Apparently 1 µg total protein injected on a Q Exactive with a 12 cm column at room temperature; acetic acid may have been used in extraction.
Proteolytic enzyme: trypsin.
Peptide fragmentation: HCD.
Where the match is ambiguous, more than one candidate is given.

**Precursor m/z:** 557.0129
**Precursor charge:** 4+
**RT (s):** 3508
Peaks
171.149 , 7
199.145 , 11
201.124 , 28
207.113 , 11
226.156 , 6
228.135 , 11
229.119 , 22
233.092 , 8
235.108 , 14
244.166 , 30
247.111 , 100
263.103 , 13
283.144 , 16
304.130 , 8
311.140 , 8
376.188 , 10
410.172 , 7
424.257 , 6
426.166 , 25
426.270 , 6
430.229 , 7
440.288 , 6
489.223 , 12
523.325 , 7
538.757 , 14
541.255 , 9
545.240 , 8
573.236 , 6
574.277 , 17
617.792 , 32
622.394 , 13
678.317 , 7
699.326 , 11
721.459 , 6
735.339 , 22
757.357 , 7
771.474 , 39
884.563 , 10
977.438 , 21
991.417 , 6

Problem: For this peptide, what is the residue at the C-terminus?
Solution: K = lysine.

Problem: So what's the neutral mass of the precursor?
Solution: Evaluating 4 × (m/z − 1.00728) gives 2224.022 Da.

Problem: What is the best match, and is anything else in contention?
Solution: YFDFLAAYSAVNQGHC(cam)HPK - 0.99

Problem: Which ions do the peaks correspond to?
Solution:
m/z 617.792: y11²⁺
m/z 244.166: y2
m/z 426.166: b3
m/z 735.339: y6
m/z 977.438: y8
m/z 574.277: y10²⁺
m/z 283.144: a2
m/z 538.757: y9²⁺
m/z 489.223: y8²⁺
m/z 699.326: y12²⁺
m/z 376.188: internal DFL
m/z 541.255: y4
m/z 545.240: a4
m/z 311.140: b2
m/z 410.172: internal FDF
m/z 757.357: b6
m/z 678.317: y5
m/z 573.236: b4
m/z 226.156: y2-H2O

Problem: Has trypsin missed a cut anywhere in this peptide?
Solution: It has none.